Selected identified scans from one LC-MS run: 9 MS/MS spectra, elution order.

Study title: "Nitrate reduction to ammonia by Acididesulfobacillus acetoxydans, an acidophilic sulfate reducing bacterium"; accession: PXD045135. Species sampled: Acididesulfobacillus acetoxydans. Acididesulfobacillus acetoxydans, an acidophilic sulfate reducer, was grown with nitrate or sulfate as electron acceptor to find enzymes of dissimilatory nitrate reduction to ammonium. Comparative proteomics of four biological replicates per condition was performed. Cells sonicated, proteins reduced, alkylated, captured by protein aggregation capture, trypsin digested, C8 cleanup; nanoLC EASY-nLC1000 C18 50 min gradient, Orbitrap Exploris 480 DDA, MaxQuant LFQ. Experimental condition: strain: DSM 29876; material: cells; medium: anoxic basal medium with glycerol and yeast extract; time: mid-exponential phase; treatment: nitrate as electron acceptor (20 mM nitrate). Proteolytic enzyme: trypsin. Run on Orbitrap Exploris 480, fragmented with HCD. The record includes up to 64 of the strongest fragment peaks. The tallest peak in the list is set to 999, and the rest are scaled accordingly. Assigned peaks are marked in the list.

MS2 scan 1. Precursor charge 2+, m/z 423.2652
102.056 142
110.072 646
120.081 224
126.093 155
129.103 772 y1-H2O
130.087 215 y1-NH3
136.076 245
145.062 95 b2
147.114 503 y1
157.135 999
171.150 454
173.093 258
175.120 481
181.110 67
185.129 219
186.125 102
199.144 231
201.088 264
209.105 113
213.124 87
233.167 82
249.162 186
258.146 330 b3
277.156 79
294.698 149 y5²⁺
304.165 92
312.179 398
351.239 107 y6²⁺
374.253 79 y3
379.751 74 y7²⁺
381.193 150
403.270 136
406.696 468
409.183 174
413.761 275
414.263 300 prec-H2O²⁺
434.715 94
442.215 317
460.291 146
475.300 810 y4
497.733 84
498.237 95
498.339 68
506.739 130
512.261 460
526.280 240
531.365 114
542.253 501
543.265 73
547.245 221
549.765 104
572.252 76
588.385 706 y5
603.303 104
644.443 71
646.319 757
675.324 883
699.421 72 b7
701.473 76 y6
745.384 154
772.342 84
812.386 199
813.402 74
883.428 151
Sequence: SGLLTARK
ID confidence: 0.99
Mass error: +3.3 ppm
Bond coverage: 6 of 7
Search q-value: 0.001
Taxon: Acididesulfobacillus acetoxydans
Probably co-isolated: ALAEAHYAEHR (3+), giving y1 175.120, b2 185.129, y2 312.179, y4 512.261, y5 675.324, y6 812.386, y7 883.428

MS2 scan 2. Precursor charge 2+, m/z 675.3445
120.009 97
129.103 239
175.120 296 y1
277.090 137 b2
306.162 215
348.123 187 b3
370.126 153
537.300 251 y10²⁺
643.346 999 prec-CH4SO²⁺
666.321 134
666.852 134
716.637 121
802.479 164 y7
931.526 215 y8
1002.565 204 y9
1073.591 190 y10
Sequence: M(+15.99)EAAEKEAVLSR
ID confidence: 0.90
Mass error: +6.5 ppm
Bond coverage: 5 of 11
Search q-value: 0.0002
Taxon: Acididesulfobacillus acetoxydans

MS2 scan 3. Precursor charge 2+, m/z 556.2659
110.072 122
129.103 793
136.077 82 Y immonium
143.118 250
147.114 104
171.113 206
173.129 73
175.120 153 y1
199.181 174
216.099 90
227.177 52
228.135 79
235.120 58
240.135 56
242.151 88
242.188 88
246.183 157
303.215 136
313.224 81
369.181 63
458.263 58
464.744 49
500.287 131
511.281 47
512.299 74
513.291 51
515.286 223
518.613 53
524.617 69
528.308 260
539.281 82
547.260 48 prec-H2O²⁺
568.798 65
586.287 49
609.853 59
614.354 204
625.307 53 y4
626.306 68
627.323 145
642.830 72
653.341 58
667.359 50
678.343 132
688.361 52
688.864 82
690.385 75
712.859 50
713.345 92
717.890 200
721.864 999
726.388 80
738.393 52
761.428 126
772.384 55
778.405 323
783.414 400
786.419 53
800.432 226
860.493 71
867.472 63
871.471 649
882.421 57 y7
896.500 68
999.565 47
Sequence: QTAADWTYR
ID confidence: 0.90
Mass error: +7.0 ppm
Bond coverage: 3 of 8
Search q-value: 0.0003
Taxon: Acididesulfobacillus acetoxydans
Probably co-isolated: LKAWVGPDVK (2+), giving y1 147.114, b2 242.188, y2 246.183, b3 313.224, y4 458.263, y5 515.286, y6 614.354, y7 800.432, b8 867.472, y8 871.471, y9 999.565

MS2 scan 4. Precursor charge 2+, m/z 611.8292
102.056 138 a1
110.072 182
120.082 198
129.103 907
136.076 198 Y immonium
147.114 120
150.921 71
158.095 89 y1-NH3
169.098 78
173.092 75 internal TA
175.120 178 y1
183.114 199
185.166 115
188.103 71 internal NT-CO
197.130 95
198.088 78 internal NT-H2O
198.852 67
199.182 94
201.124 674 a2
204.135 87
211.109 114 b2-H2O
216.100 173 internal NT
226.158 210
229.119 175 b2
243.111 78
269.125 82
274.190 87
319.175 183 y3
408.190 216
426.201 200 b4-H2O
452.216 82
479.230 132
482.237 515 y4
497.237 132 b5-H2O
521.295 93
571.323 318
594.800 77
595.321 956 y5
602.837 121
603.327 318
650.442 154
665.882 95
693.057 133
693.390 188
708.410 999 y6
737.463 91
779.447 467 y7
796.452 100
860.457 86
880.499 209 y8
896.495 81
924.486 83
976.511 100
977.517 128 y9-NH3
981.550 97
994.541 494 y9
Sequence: EVNTAIIYSGR
ID confidence: 0.99
Mass error: +6.9 ppm
Bond coverage: 8 of 10
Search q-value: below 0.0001
Taxon: Acididesulfobacillus acetoxydans

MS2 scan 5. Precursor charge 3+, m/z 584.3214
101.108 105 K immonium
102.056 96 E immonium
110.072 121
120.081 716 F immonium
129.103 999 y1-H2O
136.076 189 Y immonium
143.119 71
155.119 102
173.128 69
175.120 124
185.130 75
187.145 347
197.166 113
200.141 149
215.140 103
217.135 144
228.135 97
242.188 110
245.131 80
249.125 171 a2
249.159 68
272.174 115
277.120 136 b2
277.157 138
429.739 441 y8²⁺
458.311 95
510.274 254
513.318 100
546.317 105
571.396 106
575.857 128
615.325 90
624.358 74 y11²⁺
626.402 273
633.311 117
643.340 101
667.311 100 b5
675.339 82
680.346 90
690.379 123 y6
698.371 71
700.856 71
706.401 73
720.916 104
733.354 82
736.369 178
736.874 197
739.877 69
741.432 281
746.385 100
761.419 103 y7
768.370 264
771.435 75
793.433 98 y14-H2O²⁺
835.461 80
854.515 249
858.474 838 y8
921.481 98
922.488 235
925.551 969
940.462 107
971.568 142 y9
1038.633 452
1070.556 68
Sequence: FENLYLLPAAQTKDK
ID confidence: 0.99
Mass error: +7.0 ppm
Bond coverage: 7 of 14
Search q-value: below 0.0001
Taxon: Acididesulfobacillus acetoxydans
Probably co-isolated: KLALDLQIPR (2+), giving y1 175.120, b2 242.188, y2 272.174, y4 513.318, y5 626.402, y6 741.432, y7 854.515, y8 925.551, y9 1038.633

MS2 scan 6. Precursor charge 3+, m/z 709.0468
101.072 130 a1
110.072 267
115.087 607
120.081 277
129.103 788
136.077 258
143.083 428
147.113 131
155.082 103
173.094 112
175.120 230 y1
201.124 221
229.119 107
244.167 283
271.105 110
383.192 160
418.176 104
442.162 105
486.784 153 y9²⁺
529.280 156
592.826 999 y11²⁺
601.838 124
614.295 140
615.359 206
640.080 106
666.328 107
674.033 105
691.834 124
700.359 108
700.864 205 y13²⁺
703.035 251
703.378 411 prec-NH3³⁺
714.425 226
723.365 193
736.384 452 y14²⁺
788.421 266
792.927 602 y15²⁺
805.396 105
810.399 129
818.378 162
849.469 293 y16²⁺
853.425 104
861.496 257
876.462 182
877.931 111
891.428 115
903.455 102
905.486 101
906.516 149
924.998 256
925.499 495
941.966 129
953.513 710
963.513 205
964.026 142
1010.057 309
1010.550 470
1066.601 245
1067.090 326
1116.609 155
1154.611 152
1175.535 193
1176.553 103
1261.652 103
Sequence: QADLLLATDPDSDRLGVVAR
ID confidence: 0.90
Mass error: +0.5 ppm
Bond coverage: 7 of 19
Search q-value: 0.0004
Taxon: Acididesulfobacillus acetoxydans

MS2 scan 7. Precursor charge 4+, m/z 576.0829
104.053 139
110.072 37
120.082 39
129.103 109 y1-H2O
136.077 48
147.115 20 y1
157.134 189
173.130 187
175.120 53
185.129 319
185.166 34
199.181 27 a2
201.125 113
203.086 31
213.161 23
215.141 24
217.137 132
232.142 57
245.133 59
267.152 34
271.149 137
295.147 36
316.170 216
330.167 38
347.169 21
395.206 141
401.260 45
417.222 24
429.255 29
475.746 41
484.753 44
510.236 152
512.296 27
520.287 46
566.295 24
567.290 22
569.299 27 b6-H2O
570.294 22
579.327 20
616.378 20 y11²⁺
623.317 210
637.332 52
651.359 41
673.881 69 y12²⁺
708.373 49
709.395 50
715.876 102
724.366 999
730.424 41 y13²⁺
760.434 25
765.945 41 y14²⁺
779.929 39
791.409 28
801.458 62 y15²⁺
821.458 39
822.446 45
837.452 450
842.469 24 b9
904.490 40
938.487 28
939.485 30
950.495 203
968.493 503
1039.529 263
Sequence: ILGSDTIAAIDIESSKVELAKK
ID confidence: 0.90
Mass error: +8.1 ppm
Bond coverage: 6 of 21
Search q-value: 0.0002
Taxon: Acididesulfobacillus acetoxydans
Probably co-isolated: IAMITLDYGR (2+), giving y1 175.120, b2 185.129, y2 232.142, b3 316.170, y3 395.206, b4 429.255, y4 510.236, y5 623.317, y6 724.366, y7 837.452, y8 968.493, y9 1039.529

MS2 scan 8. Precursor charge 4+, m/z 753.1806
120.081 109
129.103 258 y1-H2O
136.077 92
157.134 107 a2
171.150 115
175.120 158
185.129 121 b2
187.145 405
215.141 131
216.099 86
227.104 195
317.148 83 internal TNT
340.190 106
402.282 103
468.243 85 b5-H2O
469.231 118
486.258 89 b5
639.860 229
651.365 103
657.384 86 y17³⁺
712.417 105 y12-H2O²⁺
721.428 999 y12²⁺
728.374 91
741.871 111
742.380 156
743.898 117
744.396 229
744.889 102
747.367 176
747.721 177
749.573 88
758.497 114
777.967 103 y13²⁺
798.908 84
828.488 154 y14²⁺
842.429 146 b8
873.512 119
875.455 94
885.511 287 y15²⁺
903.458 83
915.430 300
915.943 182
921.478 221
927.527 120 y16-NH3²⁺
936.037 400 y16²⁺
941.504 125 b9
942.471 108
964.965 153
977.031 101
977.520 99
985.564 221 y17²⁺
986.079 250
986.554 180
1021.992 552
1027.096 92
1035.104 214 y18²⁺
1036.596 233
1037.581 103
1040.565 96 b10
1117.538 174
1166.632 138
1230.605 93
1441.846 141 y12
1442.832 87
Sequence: LADSVINEVVVTNTIPLSEDKRIDKLK
ID confidence: 0.90
Mass error: +5.8 ppm
Bond coverage: 10 of 26
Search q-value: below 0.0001
Taxon: Acididesulfobacillus acetoxydans

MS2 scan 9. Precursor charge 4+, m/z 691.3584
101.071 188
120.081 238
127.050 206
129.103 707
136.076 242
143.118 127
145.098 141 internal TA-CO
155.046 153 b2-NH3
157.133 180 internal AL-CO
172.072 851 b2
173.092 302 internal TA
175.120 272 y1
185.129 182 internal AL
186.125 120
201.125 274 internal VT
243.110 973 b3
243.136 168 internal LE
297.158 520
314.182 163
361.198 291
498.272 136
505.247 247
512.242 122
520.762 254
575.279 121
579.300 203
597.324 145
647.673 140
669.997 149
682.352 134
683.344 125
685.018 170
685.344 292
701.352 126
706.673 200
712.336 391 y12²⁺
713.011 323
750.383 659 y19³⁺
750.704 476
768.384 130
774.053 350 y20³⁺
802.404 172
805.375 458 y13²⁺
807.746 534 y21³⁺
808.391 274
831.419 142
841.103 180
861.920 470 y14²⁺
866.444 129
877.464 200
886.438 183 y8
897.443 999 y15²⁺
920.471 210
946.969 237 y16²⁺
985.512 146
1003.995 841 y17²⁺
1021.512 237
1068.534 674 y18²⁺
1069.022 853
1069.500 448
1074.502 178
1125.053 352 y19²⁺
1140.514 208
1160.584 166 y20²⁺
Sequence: GNAVTALENVALWHERDISHSSAER
ID confidence: 0.90
Mass error: +18.5 ppm
Bond coverage: 14 of 24
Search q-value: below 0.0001
Taxon: Acididesulfobacillus acetoxydans